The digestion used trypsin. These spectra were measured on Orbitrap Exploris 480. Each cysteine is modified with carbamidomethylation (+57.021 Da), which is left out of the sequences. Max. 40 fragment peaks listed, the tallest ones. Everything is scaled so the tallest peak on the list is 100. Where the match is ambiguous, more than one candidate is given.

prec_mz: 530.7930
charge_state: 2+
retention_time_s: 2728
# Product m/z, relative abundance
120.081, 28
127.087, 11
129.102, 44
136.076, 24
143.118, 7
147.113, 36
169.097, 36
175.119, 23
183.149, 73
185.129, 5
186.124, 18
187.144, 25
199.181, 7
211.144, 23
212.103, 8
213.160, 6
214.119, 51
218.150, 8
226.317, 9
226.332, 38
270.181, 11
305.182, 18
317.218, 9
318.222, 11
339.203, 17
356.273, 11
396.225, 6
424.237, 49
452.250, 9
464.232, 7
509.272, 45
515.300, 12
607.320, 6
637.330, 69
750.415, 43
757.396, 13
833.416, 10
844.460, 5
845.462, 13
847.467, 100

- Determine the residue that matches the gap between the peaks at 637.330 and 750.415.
  Observed difference: 113.085. Matching residue: leucine or isoleucine (L/I). Residue mass: 113.084.

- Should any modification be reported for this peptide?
  No reportable modification.

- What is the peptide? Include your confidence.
    VNPIQGFSAK - near certain, 99%

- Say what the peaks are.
  - imm F, 120.08
- y1-H2O, 129.10
- y1, 147.11
- int PI-CO, 183.15
- a2, 186.12
- int PI, 211.14
- int NP, 212.10
- b2, 214.12
- y2, 218.15
- y3, 305.18
- int PIQ, 339.20
- int PIQG, 396.23
- y8 2+, 424.24
- y4, 452.25
- y5, 509.27
- y6, 637.33
- y7, 750.42
- y8, 847.47

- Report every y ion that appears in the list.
  y1, y2, y3, y4, y5, y6, y7 and y8.

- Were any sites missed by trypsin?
  It has none.

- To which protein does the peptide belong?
  Cytochrome c oxidase subunit 4 isoform 1, mitochondrial (Cox4i1, P10888), residues 150 to 159 (other genes whose proteins hold it: 1).